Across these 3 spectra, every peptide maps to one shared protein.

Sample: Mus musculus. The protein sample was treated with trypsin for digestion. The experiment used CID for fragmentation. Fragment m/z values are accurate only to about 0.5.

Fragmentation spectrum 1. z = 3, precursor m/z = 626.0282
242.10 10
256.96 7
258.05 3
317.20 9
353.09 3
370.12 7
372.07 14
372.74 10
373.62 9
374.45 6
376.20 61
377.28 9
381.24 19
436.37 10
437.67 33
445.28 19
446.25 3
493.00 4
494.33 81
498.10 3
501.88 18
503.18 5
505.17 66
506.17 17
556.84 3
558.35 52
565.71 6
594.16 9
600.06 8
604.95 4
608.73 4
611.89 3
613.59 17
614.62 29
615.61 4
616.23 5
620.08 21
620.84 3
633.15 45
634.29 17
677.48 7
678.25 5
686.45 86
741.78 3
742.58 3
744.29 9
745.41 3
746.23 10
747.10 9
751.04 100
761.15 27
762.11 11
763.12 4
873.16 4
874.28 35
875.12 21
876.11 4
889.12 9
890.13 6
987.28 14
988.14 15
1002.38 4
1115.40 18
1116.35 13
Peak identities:
- b10(2+), 751.04
- y9(2+) or b9(2+), 686.45
- b6(2+), 494.33
- y2, 505.17
- y1, 376.20
- b7(2+), 558.35
- y3 or b3, 633.15
- b5, 874.28
- b5(2+), 437.67
- y4, 761.15
- b5 13C, 875.12
- prec-18(3+), 620.08
- y4(2+), 381.24
- y5(2+), 445.28
- y6(2+), 501.88
- b7, 1115.40
- y2 13C, 506.17
- b6, 987.28
- b7 13C, 1116.35
- y4 13C, 762.11
- b4, 746.23
- y1 13C, 377.28
- y4-17, 744.29
- y3(2+) or b3(2+), 317.20
- y7(2+), 565.71
- y6, 1002.38
- y4-17 13C, 745.41
Peptide: (tmt)-FQQLQLQQQEK(tmt)
Match confidence: 0.99

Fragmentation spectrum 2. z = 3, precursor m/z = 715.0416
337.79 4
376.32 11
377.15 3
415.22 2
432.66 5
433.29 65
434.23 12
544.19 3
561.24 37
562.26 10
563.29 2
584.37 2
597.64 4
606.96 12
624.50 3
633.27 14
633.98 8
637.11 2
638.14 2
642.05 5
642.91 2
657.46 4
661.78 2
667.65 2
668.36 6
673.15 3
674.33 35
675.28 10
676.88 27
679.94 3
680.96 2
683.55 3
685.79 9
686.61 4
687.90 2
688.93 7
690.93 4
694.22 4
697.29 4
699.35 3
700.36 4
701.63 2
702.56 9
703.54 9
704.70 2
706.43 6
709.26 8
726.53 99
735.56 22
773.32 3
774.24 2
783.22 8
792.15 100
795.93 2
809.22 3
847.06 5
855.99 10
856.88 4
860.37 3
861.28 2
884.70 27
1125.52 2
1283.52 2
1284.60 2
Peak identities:
- b13(2+), 792.15
- b12-18(2+), 726.53
- y2, 433.29
- y3, 561.24
- y4, 674.33
- b15(2+), 884.70
- b11-18(2+), 676.88
- b12(2+), 735.56
- b10-18(2+), 633.27
- y2 13C, 434.23
- b9(2+), 606.96
- y1, 376.32
- y3 13C, 562.26
- y4 13C, 675.28
- b14(2+), 855.99
- y12(2+), 703.54
- b11(2+), 685.79
- prec-18(3+), 709.26
- y4-17, 657.46
- y4(2+), 337.79
- y6, 860.37
- y5, 773.32
- b10, 1283.52
- b10 13C, 1284.60
- b8, 1125.52
- y6 13C, 861.28
Peptide: (tmt)-FMETADSNSASVLQGK(tmt)
Match confidence: 0.99

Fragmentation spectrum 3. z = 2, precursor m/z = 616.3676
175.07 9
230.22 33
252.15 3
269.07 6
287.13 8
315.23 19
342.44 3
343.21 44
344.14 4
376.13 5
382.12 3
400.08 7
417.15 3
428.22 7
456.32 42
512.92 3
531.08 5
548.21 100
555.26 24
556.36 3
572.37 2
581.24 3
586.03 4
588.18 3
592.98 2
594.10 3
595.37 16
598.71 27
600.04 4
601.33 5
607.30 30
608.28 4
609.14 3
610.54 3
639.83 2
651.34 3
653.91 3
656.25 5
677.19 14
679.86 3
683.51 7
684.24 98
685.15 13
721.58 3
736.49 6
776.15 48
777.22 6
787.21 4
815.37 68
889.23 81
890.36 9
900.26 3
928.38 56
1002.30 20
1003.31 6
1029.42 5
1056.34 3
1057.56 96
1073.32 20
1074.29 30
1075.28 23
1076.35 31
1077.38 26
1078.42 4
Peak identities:
- y4, 548.21
- b4, 684.24
- b7, 1057.56
- y7, 889.23
- b5, 815.37
- b6, 928.38
- y6, 776.15
- b1, 343.21
- b2, 456.32
- prec-18(2+), 607.30
- b3, 555.26
- a1, 315.23
- y5, 677.19
- b4 13C, 685.15
- y1, 175.07
- y7 13C, 890.36
- y2-17, 287.13
- a2, 428.22
- y3-17, 400.08
- y6 13C, 777.22
- y4-17, 531.08
- y3, 417.15
- b3 13C, 556.36
Peptide: (tmt)-LIVEMLER
Match confidence: 0.99

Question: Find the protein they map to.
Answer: Microtubule-actin cross-linking factor 1, isoforms 1/2/3/4 (Macf1, Q9QXZ0).